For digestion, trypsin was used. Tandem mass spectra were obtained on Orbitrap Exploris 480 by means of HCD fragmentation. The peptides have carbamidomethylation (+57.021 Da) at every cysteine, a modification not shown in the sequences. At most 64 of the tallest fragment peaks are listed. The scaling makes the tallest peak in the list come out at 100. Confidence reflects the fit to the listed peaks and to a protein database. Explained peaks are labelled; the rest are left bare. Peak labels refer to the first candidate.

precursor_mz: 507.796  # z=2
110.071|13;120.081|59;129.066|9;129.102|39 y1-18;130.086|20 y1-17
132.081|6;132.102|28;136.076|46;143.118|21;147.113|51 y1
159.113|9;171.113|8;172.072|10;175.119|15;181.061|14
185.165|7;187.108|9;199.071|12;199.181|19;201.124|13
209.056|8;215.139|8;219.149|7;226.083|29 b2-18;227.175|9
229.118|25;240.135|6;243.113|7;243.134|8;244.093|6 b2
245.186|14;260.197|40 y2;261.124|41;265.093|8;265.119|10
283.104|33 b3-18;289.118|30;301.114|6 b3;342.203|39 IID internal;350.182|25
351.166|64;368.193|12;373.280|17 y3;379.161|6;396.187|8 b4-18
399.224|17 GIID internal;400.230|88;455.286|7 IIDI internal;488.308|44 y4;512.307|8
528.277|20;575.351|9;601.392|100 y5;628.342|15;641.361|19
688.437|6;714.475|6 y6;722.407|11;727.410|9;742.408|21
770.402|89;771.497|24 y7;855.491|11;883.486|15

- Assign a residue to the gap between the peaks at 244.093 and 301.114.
  The observed gap, 57.021, agrees with the residue mass of glycine (G), 57.021.

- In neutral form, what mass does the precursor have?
  It is 1013.577 Da, since (m/z − 1.00728) × 2 gives that value.

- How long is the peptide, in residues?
  9 residues.

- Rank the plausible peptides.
  ENGIIDIIK (high, 99%)

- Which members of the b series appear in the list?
  b2 and b3.

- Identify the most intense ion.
  Identity of m/z 601.392: y5 - the last 5 residues (IDIIK), charge 1+.

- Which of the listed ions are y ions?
  y1, y2, y3, y4, y5, y6 and y7.